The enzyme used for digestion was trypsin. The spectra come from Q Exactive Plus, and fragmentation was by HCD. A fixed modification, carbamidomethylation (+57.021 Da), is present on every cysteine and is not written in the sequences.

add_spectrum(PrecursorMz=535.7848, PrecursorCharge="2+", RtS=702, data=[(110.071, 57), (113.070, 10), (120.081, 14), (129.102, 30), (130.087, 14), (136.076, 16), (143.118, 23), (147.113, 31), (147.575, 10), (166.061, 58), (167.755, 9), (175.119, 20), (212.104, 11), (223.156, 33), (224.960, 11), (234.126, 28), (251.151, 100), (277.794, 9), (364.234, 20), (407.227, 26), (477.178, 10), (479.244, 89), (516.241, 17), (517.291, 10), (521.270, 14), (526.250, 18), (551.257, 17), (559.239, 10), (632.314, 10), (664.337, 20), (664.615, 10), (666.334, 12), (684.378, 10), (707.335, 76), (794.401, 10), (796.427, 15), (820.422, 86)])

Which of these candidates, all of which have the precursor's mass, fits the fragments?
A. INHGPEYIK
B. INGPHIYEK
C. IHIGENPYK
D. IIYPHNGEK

Answer C: IHIGENPYK. Matching the b and y ions to the spectrum gives 2 for A, 2 for B, 9 for C and 2 for D.

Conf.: 99%
Ions assigned: 110.07 (imm. H), 129.10 (y(1)-H2O), 130.09 (y(1)-NH3), 136.08 (imm. Y), 147.11 (y(1)), 212.10 (internal-NP), 223.16 (a(2)), 251.15 (b(2)), 364.23 (b(3)), 407.23 (y(3)), 479.24 (y(8)^2), 521.27 (y(4)), 632.31 (y(5)-H2O), 664.34 (b(6)), 707.34 (y(6)), 820.42 (y(7))